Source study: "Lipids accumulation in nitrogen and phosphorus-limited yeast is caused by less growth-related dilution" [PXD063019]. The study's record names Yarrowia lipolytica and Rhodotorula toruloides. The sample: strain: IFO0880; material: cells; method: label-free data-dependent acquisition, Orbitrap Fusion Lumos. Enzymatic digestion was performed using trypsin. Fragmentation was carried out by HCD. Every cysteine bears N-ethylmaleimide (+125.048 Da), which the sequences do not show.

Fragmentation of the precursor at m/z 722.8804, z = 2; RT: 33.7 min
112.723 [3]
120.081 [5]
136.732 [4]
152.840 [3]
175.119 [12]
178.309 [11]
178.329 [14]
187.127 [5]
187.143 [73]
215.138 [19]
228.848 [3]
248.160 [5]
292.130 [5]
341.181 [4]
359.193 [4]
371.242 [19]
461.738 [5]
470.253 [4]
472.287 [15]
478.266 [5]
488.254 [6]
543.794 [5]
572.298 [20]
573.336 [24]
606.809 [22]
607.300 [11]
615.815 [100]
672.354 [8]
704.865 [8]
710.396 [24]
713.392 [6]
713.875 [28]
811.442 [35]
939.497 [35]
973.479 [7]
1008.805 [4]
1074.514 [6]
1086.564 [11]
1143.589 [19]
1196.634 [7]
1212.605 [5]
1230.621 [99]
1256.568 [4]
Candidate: TISGFQTHTTPVR (confidence 0.99)
PTMs: none
Calculated mass: 1443.7470 Da
Share of listed intensity explained: 88%
Bond coverage: 11 of 12
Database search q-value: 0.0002
Order taken from the database: P11-V12
Matched peaks:
615.82 y11++
1230.62 y11
187.14 a2
939.50 y8
811.44 y7
713.88 precursor-H2O++
710.40 y6
573.34 y5
606.81 y11-H2O++
572.30 y10++
371.24 y3
215.14 b2
1143.59 y10
472.29 y4
175.12 y1
607.30 y11-NH3++
1086.56 y9
672.35 y12++
973.48 b9
1074.51 b10
488.25 b5-H2O
1212.61 y11-H2O
120.08 immonium F
461.74 y8-NH3++
292.13 internal-SGF
543.79 y9++
470.25 y8++
359.19 b4
341.18 b4-H2O